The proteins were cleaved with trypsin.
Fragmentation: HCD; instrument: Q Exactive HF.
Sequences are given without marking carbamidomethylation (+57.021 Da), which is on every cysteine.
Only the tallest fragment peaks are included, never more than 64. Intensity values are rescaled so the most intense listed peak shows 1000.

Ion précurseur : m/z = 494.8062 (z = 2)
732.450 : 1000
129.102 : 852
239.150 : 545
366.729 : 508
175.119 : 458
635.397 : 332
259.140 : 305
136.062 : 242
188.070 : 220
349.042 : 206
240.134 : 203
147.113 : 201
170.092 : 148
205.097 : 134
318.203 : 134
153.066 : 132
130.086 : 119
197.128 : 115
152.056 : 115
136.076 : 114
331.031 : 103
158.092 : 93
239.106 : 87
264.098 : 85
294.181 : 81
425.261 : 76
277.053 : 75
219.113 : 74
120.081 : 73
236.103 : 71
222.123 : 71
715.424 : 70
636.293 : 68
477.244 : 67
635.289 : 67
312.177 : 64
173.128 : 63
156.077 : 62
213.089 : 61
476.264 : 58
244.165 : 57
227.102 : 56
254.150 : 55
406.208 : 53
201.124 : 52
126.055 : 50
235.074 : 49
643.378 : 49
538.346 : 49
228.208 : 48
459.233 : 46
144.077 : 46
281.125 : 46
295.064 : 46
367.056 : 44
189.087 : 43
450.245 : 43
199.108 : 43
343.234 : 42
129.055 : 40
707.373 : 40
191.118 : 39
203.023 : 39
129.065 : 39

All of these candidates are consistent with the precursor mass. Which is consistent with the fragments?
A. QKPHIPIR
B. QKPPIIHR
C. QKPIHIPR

The answer is B.

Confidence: 99%
Fragment annotation: y6 at 732.450, b2-18 at 239.150, y6^2 at 366.729, y1 at 175.119, y5 at 635.397, b2-17 at 240.134, y5^2 at 318.203, y1-17 at 158.092, y3 at 425.261, y6-17 at 715.424, y2 at 312.177, y4 at 538.346